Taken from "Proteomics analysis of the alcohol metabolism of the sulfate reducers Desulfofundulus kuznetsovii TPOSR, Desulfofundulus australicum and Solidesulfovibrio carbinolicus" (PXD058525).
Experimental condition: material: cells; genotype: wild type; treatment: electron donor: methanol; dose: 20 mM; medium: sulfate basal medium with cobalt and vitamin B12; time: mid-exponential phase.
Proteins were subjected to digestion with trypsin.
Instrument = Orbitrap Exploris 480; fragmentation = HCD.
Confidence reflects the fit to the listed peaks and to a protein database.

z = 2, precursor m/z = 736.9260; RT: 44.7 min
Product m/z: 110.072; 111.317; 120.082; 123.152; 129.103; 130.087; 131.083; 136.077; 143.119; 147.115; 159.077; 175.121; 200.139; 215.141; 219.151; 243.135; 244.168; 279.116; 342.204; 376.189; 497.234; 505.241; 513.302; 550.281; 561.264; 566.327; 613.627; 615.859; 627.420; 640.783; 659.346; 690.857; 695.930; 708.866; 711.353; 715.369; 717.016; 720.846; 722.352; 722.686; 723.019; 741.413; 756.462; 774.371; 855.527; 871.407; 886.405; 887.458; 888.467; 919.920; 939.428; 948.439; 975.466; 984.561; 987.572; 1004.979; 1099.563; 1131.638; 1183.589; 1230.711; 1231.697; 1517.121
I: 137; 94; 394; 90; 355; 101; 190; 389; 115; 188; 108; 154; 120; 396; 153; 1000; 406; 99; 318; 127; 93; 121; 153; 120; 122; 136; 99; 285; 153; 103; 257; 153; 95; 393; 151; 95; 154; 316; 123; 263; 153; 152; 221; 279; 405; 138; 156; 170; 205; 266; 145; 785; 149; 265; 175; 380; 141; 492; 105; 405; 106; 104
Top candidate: IEVFEVEAAKLPK (prob. 0.99)
Modifications: none
Elemental formula: C69H113N15O20
Matched intensity: 43%
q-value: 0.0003
Source protein: GMP synthase [glutamine-hydrolyzing] (guaA, A0A4P6HKK7)
Protein positions: 308-320
Precursor neutral mass: 1471.837 Da
Cleavage: one end was not made by the enzyme
Order not fixed by the main ion series: I1-E2, A8-L11
Fragment assignments:
- 147.12: y1+
- 244.17: y2+
- 627.42: y6+
- 756.46: y7+
- 855.53: y8+
- 984.56: y9+
- 1131.64: y10+
- 566.33: y10++
- 1230.71: y11+
- 615.86: y11++
- 243.14: b2+
- 342.20: b3+
- 129.10: y1-H2O+
- 130.09: y1-NH3+
- 1099.56: b10-NH3+
- 550.28: b10-NH3++
- 215.14: a2+
- 376.19: EVF internal
- 120.08: imm F